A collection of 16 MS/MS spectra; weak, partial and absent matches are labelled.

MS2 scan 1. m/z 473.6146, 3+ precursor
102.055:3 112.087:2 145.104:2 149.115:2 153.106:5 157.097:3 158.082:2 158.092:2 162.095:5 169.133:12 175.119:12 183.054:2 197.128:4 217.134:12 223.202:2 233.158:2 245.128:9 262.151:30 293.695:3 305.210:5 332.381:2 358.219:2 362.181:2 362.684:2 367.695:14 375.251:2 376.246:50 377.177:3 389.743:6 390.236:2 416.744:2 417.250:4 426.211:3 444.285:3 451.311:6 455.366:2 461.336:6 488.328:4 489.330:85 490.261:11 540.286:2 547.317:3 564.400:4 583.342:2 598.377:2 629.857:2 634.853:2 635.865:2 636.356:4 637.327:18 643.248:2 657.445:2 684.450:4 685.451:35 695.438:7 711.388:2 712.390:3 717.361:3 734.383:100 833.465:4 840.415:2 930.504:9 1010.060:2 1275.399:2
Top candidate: (itraq8)-AIPVPFLN(deam)SR (99%)
Precursor mass error: -1.2 ppm; Matched intensity: 78%; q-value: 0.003
Ion assignments:
R-NH3 immonium	112.087
y1-NH3	158.092
internal PV-CO	169.133
y1	175.119
internal PV	197.128
internal PF-CO	217.134
internal PF	245.128
y2	262.151
cleaved tag	305.210
y6²⁺	367.695
b1	376.246
y3	377.177
a2	461.336
b2	489.330
y4	490.261
y5	637.327
b4	685.451
y6-NH3	717.361
y6	734.383
y8	930.504

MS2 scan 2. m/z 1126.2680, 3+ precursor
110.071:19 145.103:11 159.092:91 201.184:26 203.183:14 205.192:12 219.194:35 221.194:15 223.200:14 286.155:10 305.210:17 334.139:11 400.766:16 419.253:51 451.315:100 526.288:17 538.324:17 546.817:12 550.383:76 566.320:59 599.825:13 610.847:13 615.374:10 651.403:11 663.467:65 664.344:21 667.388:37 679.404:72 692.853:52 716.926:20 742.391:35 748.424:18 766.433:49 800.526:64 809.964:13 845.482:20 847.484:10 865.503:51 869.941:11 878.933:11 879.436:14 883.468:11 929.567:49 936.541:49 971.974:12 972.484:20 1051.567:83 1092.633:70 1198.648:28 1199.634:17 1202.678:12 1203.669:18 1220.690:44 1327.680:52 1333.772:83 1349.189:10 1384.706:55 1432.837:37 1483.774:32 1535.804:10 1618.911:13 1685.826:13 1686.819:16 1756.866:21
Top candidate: (itraq8)-NFLSVADFEGVSDAWVLQYEHLVK(itraq8) at M+2 (99%)
Matched intensity: 79%; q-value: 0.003
Ion assignments:
H immonium	110.071
W immonium	159.092
internal WV	286.155
cleaved tag	305.210
internal ADF	334.139
y4²⁺	400.766
b1	419.253
y1	451.315
a2	538.324
y6²⁺	546.817
y2	550.383
b2	566.320
y7²⁺	610.847
a3	651.403
y3	663.467
y8²⁺	667.388
b3	679.404
y9²⁺	716.926
b4-H2O	748.424
b4	766.433
y4	800.526
y10²⁺	809.964
y11²⁺	845.482
b5-H2O	847.484
b5	865.503
y5	929.567
b6	936.541
b7	1051.567
y6	1092.633
y7-H2O	1202.678
y7-NH3	1203.669
y7	1220.690
b9	1327.680
y8	1333.772
b10	1384.706
y9	1432.837
b11	1483.774
y10	1618.911
b13	1685.826
b13 M+1	1686.819
b14	1756.866

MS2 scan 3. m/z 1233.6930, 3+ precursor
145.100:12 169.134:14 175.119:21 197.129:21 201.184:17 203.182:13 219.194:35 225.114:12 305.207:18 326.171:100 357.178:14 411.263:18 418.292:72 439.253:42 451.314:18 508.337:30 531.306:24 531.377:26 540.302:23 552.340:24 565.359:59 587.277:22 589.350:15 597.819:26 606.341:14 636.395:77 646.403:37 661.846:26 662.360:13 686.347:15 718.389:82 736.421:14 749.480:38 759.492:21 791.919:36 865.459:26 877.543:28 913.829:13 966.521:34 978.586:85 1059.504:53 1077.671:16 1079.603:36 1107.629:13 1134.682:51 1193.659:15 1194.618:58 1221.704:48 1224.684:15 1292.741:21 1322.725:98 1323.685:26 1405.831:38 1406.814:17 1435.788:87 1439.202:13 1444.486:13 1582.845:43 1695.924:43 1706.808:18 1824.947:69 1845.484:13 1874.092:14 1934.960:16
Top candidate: (itraq8)-LGNFETIDQLFLEPVEILTSGVTQIAGGK(itraq8) at M+1 (99%)
Matched intensity: 57%; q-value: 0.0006
Ion assignments:
internal PV-CO	169.134
internal PV	197.129
internal EPV	326.171
internal IDQ	357.178
b1	418.292
internal LEPV	439.253
y1	451.314
y2	508.337
internal PVEIL	552.340
y3	565.359
b3	589.350
y4	636.395
b4	736.421
y5	749.480
b5	865.459
y6	877.543
b6	966.521
y7	978.586
y8	1077.671
b7	1079.603
y9	1134.682
b8	1194.618
y10	1221.704
b10	1435.788
b11	1582.845
b12	1695.924
b13	1824.947
y16	1874.092

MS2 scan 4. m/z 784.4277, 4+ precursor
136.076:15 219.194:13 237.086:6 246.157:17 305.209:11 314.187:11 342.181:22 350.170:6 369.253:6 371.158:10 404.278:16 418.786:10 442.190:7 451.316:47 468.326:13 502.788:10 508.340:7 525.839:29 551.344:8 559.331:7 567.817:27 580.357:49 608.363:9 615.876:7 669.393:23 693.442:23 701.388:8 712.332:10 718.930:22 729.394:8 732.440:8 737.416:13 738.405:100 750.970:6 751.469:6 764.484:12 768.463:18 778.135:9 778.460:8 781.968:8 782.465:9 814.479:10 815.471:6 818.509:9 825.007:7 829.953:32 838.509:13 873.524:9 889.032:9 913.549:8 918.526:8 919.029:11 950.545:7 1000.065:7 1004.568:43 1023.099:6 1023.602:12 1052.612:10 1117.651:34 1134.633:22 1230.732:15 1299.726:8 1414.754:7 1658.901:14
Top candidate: (itraq8)-VFGPLGEIINENAPPFPSGEALEK(itraq8) at M+1 (98%)
Matched intensity: 50%; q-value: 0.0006
Ion assignments:
cleaved tag	305.209
internal PPF	342.181
b1	404.278
internal PSGEA	442.190
y1	451.316
b2	551.344
y8²⁺	567.817
y2	580.357
b3	608.363
y3	693.442
y11-H2O²⁺	729.394
y11²⁺	738.405
y4	764.484
b5	818.509
y6	950.545
b7	1004.568
b8	1117.651
y8	1134.633
b9	1230.732
b13	1658.901

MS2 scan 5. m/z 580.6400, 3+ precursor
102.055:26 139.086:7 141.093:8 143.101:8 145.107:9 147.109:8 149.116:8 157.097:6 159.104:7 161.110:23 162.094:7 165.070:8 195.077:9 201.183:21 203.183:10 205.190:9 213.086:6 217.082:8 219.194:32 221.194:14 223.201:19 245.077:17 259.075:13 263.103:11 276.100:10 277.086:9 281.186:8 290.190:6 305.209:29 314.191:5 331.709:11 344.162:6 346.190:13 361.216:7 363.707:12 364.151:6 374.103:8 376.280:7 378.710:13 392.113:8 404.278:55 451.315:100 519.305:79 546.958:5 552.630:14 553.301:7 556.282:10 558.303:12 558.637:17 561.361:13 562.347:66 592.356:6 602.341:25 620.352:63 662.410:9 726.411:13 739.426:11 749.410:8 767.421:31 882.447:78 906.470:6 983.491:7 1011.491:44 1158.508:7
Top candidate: (itraq8)-VDTFDEM(ox)QK(itraq8) at M+3 (99%)
Matched intensity: 71%; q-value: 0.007
Ion assignments:
E immonium	102.055
internal DT	217.082
internal DE	245.077
internal EM(ox)-H2O	259.075
internal FD	263.103
internal M(ox)Q	276.100
internal EM(ox)	277.086
y2²⁺	290.190
cleaved tag	305.209
y3-CH4SO²⁺	331.709
y3²⁺	363.707
internal DTF	364.151
a1	376.280
internal DEM(ox)	392.113
b1	404.278
y1	451.315
b2	519.305
prec-CH4SO³⁺	558.303
prec-CH4SO³⁺ M+1	558.637
y2-H2O	561.361
y2-NH3	562.347
a3	592.356
b3-H2O	602.341
b3	620.352
y3-CH4SO	662.410
y3	726.411
a4	739.426
b4-H2O	749.410
b4	767.421
b5	882.447
a6	983.491
b6	1011.491

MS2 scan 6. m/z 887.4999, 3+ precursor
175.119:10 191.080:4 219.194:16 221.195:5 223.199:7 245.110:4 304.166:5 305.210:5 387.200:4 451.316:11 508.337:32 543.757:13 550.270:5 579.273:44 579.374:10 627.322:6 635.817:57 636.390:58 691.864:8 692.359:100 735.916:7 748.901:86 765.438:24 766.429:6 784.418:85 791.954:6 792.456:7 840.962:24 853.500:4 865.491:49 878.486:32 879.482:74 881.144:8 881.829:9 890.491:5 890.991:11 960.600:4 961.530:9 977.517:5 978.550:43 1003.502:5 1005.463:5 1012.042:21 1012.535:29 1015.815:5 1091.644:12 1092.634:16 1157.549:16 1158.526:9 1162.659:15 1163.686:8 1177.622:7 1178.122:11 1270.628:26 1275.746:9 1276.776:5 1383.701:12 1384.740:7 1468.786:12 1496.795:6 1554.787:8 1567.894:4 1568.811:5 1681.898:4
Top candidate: (itraq8)-GLM(ox)DAYDALILAIVNEGAGK(itraq8) at M+2 (99%)
Matched intensity: 37%; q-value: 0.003
Ion assignments:
cleaved tag	305.210
y1	451.316
y2	508.337
y3	579.374
y4	636.390
y5	765.438
prec-CH4SO³⁺	865.491
y6	879.482
prec-NH3³⁺	881.144
y16²⁺	961.530
y7	978.550
y8	1091.644
b8	1157.549
y9	1162.659
b9	1270.628
y10	1275.746
b10	1383.701
a11	1468.786
b11	1496.795

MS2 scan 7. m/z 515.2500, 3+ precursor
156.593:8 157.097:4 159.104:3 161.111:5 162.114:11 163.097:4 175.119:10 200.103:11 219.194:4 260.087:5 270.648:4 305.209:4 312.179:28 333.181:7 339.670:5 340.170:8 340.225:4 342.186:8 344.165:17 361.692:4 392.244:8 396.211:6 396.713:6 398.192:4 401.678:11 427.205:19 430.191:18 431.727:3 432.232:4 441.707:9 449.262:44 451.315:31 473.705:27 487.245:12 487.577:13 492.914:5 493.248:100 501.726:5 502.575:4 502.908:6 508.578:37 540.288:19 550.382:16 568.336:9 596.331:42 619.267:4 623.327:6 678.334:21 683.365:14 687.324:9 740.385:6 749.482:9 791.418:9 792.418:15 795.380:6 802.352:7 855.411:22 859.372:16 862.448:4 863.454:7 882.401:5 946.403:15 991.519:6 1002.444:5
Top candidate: (itraq8)-SGFSGDM(ox)LDHR at M+2 (99%)
Matched intensity: 66%; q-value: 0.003
Ion assignments:
y2²⁺	156.593
y1	175.119
internal SGD	260.087
y4²⁺	270.648
y2	312.179
y5²⁺	344.165
b1	392.244
y7-CH4SO²⁺	398.192
y6²⁺	401.678
y3	427.205
y7²⁺	430.191
y8-CH4SO²⁺	441.707
b2	449.262
y8²⁺	473.705
prec-CH4SO³⁺	493.248
prec-H2O³⁺	508.578
y4	540.288
a3	568.336
b3	596.331
y5-CH4SO	623.327
b4	683.365
y5	687.324
b5	740.385
y6	802.352
b6	855.411
y7	859.372
y8-CH4SO	882.401
y8	946.403
b7	1002.444

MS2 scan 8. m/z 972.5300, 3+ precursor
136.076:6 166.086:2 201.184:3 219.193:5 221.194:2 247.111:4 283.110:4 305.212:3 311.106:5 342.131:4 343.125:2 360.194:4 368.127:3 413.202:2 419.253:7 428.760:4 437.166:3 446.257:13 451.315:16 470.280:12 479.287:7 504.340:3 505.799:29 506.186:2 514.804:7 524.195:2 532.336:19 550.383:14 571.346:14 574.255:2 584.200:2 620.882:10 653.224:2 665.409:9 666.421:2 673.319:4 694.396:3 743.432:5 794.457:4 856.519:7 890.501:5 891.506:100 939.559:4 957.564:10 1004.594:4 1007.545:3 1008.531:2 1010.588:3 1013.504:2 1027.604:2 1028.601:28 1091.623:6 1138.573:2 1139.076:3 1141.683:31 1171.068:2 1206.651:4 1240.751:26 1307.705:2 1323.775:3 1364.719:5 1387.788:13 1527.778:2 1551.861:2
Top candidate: (itraq8)-NLPNLTALVM(ox)YGTDSIPEDVK(itraq8) at M+1 (99%)
Matched intensity: 72%; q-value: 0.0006
Ion assignments:
Y immonium	136.076
internal VM(ox)	247.111
internal M(ox)Y-CO	283.110
cleaved tag	305.212
internal M(ox)Y	311.106
internal PED	342.131
internal LVM(ox)	360.194
internal M(ox)YG	368.127
internal DSIP	413.202
b1	419.253
internal YGTD	437.166
y5²⁺	446.257
y1	451.315
a2	504.340
b2	532.336
y2	550.383
y3	665.409
b4	743.432
y4	794.457
b5	856.519
y5	891.506
b6-H2O	939.559
b6	957.564
y6	1004.594
b7-H2O	1010.588
b7	1028.601
y7	1091.623
b8	1141.683
y8	1206.651
b9	1240.751
y9	1307.705
y10	1364.719
b10	1387.788
y11	1527.778

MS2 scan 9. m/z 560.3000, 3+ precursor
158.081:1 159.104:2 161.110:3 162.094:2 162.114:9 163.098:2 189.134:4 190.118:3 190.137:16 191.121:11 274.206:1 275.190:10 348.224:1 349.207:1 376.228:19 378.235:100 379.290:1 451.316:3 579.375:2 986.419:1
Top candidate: (itraq8)-AM(ox)Q(deam)SSC(cam)LQK(itraq8) at M+1 (20%) or (itraq8)-AM(ox)QSSC(cam)LQK(itraq8) at M+2 (15%) or other (65%)
Deamidation and a 13C precursor both add about 1 Da.
Ion assignments for the leading candidate:
y1	451.316
y2	579.375
b6	986.419

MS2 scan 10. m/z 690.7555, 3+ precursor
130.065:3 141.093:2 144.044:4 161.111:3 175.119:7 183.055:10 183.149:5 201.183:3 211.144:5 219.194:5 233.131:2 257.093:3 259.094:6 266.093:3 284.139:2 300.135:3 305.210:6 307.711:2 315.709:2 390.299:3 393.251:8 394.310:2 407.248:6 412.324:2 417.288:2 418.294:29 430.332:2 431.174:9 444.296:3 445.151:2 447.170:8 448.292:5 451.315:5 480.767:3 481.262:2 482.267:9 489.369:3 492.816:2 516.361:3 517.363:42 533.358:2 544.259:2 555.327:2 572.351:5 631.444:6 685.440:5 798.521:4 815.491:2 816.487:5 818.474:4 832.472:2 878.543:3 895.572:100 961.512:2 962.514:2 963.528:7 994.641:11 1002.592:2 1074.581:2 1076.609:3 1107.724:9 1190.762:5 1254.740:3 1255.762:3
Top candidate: (itraq8)-IVPW(ox)M(ox)IVPLIQGVLR (50%) or (itraq8)-IVP(ox)WM(ox)IVPLIQGVLR (20%) or other (30%)
The doubt is over which residue is modified.
Ion assignments for the leading candidate:
y1	175.119
internal PL-CO	183.149
internal PL	211.144
internal PW(ox)	300.135
cleaved tag	305.210
a1	390.299
b1	418.294
y4	444.296
internal PW(ox)M(ox)	447.170
y8²⁺	448.292
a2	489.369
b2	517.363
y5-NH3	555.327
y5	572.351
y6	685.440
y7	798.521
b4	816.487
y14-NH3²⁺	818.474
y8-NH3	878.543
y8	895.572
b5	963.528
y9	994.641
b6	1076.609
y10	1107.724
y11-CH4SO	1190.762

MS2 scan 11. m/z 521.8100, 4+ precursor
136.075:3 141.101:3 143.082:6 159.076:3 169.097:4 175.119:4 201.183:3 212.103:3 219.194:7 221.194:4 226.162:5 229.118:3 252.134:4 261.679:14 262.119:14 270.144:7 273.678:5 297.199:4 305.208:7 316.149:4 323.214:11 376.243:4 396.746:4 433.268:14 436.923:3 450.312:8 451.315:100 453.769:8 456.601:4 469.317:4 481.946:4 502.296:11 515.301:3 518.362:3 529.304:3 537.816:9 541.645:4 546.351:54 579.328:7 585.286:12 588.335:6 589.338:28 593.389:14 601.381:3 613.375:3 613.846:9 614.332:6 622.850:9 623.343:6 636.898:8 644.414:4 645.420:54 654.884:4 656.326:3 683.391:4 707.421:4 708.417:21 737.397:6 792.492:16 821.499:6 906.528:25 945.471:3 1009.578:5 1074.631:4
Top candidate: (itraq8)-AGLVFNPATSLDAAK(itraq8) at M+1 (99%)
Matched intensity: 69%; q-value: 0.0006
Ion assignments:
internal PA-CO	141.101
internal AA	143.082
internal PA	169.097
internal NP	212.103
y1²⁺	226.162
internal LD	229.118
internal PAT-H2O	252.134
y2²⁺	261.679
internal FN	262.119
internal PAT	270.144
y3²⁺	297.199
internal SLD	316.149
b1	376.243
b2	433.268
y1	451.315
a3	518.362
b3	546.351
internal PATSLD	585.286
y9²⁺	589.338
y3	593.389
b4	645.420
y4	708.417
b5	792.492
y5	821.499
b6	906.528
y7	1009.578
b8	1074.631

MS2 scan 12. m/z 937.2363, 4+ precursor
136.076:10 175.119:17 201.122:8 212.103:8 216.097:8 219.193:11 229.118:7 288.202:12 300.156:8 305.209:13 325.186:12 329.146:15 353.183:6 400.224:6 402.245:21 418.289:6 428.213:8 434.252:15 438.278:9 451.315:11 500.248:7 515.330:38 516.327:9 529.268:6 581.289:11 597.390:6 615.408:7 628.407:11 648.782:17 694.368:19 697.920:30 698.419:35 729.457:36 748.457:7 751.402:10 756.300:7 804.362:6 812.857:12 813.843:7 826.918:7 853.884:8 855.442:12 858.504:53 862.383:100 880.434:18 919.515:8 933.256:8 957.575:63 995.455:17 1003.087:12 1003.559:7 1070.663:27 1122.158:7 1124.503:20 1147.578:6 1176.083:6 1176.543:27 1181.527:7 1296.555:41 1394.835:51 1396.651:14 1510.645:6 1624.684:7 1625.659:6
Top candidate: (itraq8)-Q(deam)M(ox)LGEDEGDVDNVVEALNTPGGLIVETLLNIR at M+1 (90%)
Matched intensity: 64%
Ion assignments:
y1	175.119
internal VE-CO	201.122
internal PGG	212.103
internal NT	216.097
internal VE	229.118
y2	288.202
internal LGE	300.156
cleaved tag	305.209
internal PGGL	325.186
internal VDN	329.146
y3	402.245
internal VDNV	428.213
b1	434.252
y4	515.330
b2	581.289
y5	628.407
b3	694.368
y13²⁺	697.920
y13²⁺ M+1	698.419
y6	729.457
y14²⁺	748.457
b4	751.402
y7	858.504
b5	880.434
y8	957.575
b6	995.455
y9	1070.663
b7	1124.503
b8	1181.527
b9	1296.555
y13	1394.835
b11	1510.645
b12	1624.684

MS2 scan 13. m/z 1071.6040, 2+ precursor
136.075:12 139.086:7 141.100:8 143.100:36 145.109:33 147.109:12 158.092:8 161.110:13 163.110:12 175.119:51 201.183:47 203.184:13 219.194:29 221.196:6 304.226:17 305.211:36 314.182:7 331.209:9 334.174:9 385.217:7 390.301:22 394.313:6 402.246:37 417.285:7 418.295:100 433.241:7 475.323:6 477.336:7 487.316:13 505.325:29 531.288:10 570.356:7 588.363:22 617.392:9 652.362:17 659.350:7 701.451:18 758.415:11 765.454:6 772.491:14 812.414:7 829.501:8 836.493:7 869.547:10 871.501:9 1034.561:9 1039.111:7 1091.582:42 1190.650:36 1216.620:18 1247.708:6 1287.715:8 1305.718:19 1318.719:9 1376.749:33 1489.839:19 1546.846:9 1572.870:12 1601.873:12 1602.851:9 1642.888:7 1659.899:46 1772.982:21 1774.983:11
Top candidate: (itraq8)-ISM(ox)LAVVGYLIQEAGVR at M+3 (90%) or (itraq8)-ISM(ox)LAVVGYLIQ(deam)EAGVR at M+2 (10%)
Deamidation and a 13C precursor both add about 1 Da.
Matched intensity: 41%
Ion assignments for the leading candidate:
Y immonium	136.075
y1-NH3	158.092
y1	175.119
cleaved tag	305.211
y3-NH3	314.182
y3	331.209
internal GYL	334.174
y4-NH3	385.217
a1	390.301
y4	402.246
b1	418.295
a2	477.336
b2-H2O	487.316
b2	505.325
y5	531.288
b3-CH4SO	588.363
b3	652.362
y6	659.350
b4-CH4SO	701.451
b4	765.454
b5-CH4SO	772.491
b5	836.493

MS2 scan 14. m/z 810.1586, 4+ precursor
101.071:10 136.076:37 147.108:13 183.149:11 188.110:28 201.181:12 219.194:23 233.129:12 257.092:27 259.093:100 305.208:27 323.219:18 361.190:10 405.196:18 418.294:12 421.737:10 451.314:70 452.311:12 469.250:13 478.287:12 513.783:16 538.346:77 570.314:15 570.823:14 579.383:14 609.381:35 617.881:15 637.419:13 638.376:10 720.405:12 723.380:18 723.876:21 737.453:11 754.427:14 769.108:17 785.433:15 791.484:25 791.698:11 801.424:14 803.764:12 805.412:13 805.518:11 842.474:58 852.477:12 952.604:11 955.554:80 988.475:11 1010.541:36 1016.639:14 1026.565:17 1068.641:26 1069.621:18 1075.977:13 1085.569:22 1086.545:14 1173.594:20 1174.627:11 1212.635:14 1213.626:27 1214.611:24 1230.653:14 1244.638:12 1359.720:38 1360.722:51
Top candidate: (itraq8)-FSVFGLIGDGTSYSEGAAYGTDQASK(itraq8) at M+1 (90%)
Matched intensity: 38%; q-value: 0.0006
Ion assignments:
Q immonium	101.071
Y immonium	136.076
y1	451.314
y2	538.346
y3	609.381
b3	638.376
y4-NH3	720.405
y4	737.453
prec-H2O⁴⁺	805.412
b5	842.474
y5	852.477
b6	955.554
y7	1010.541
b7	1068.641
y19-H2O²⁺	1075.977
y8	1173.594
y9	1244.638

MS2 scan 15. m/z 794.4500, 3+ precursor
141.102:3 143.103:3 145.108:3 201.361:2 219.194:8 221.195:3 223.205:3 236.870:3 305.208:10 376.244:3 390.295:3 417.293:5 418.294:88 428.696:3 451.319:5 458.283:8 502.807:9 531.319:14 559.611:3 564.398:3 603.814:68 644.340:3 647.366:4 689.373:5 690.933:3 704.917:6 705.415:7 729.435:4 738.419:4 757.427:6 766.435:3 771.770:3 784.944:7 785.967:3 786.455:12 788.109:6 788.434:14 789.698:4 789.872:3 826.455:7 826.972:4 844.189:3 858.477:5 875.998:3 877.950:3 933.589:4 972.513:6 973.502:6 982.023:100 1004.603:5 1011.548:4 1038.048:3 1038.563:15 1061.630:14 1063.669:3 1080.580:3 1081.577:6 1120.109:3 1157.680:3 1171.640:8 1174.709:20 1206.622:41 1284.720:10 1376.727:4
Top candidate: (itraq8)-IPIFSAAGLPHNEVAAQ(deam)IAR at M+1 (60%) or other (40%)
Ion assignments:
a1	390.295
b1	418.294
y11²⁺	603.814
b11²⁺	704.917
b11²⁺ M+1	705.415
y7	729.435
prec-H2O³⁺	788.109
prec-NH3³⁺	788.434
b13²⁺	826.455
y8	858.477
b14²⁺	875.998
b6	933.589
y9	972.513
y19-NH3²⁺	973.502
y19²⁺	982.023
b7	1004.603
b17²⁺	1011.548
b8	1061.630
b9	1174.709
y11	1206.622
y13	1376.727

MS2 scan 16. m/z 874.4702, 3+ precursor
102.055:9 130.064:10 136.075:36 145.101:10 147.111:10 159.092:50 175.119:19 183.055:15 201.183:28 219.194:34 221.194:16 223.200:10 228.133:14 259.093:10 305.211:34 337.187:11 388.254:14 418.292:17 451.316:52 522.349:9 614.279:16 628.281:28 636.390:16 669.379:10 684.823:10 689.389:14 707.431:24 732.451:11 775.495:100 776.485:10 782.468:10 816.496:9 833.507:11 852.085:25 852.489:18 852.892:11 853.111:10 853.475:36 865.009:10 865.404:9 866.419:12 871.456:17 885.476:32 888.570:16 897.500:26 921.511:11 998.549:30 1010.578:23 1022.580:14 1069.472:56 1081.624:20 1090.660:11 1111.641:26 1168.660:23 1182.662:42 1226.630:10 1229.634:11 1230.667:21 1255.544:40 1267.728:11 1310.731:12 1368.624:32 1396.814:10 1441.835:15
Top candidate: (itraq8)-SGTSW(ox)DDWLYTTLPNLK(itraq8) (35%) or other (65%)
Ion assignments:
Y immonium	136.075
W immonium	159.092
cleaved tag	305.211
y4²⁺	388.254
y1	451.316
y4	775.495
y5	888.570
b7	1069.472
y7	1090.660
b8	1255.544
b9	1368.624

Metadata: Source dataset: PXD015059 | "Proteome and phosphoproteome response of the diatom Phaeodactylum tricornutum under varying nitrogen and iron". Derived from Phaeodactylum tricornutum. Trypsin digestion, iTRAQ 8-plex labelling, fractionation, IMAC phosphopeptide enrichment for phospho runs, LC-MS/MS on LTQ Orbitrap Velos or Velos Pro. Cleaved with trypsin. The instrument used was LTQ Orbitrap Velos.